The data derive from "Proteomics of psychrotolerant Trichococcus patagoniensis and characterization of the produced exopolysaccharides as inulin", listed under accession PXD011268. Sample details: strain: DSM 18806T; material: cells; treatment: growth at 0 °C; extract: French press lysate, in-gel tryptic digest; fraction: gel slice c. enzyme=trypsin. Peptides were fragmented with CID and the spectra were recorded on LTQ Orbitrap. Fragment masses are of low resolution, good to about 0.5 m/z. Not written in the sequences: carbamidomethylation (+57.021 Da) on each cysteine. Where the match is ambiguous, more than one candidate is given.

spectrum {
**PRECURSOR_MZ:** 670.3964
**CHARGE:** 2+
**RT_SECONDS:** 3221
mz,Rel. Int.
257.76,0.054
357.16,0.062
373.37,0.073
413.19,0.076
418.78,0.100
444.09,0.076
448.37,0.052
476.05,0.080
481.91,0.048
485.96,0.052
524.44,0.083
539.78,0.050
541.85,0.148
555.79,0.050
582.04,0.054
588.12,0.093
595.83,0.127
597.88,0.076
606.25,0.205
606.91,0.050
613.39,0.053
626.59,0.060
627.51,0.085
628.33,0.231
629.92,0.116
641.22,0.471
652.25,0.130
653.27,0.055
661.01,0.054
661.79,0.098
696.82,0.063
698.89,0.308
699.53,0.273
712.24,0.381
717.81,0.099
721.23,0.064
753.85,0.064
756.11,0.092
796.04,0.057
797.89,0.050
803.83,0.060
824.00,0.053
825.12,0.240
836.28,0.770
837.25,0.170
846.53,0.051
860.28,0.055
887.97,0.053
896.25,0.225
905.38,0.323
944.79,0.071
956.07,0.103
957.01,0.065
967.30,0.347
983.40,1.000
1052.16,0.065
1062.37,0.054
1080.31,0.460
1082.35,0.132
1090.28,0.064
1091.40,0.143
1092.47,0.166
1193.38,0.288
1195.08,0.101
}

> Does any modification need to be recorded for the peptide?
Modifications to report: none.

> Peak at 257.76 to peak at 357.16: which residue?
The step is 99.40; valine (V) has residue mass 99.07 and matches it.

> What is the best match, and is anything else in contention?
GAEVFHALAAILK
Confidence: 99%

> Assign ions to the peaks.
444.09 y4; 628.33 y6; 699.53 y7; 836.28 y8; 418.78 y8^2; 983.40 y9; 1082.35 y10; 541.85 y10^2; 606.25 y11^2; 257.76 b3; 357.16 b4; 641.22 b6; 712.24 b7; 825.12 b8; 896.25 b9; 967.30 b10; 1080.31 b11; 1193.38 b12; 485.96 b5-H2O; 1062.37 b11-H2O; 476.05 a5; 837.25 y8 iso1

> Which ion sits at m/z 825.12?
m/z 825.12 corresponds to b8, i.e. the first 8 residues (GAEVFHAL), charge 1+.

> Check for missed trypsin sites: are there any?
No, none.

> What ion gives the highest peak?
m/z 983.40 corresponds to y9, i.e. the last 9 residues (FHALAAILK), charge 1+.